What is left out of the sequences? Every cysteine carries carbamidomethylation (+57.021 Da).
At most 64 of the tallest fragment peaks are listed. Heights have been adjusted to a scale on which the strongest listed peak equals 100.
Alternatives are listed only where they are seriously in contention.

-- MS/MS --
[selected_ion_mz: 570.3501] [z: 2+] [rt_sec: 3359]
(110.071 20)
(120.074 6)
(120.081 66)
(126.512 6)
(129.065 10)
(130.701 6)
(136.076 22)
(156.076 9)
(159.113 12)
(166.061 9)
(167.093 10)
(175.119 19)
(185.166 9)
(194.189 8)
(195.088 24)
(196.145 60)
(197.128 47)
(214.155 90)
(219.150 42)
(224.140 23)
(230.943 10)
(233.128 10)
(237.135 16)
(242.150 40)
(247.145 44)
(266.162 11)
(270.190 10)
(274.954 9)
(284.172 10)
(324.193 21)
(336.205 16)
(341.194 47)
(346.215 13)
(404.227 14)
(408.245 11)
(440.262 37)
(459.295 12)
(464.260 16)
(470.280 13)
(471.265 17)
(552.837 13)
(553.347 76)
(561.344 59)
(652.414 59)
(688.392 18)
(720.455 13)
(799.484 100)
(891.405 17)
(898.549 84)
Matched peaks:
y2 +HK	284.172
y3 +G	341.194
y4 +V	440.262
y5 +L	553.347
y6 +V	652.414
y7 +F	799.484
y8 +V	898.549
b2 +QI	242.150
y2-H2O	266.162
b2-H2O	224.140
b3-NH3	324.193
b4-H2O	470.280
b4-NH3	471.265
a2	214.155
precursor-H2O²⁺	561.344
internal GH-CO	167.093
internal GH	195.088
internal VF-CO	219.150
internal VF	247.145
internal VFV	346.215
internal IVFV	459.295
imm. H	110.071
imm. F	120.081
Leading candidate: QIVFVLVGHK (confidence 99%)
Modifications: none
Chemical formula: C55H90N14O12
Share of listed intensity explained: 70%
Protein match: Ras-related protein Rab-39B (RAB39B, Q96DA2)
Residues: 115-124
Residues the ladder does not order: Q1-I2, H9-K10

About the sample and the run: Sample: Homo sapiens. MS/MS fragmentation: HCD.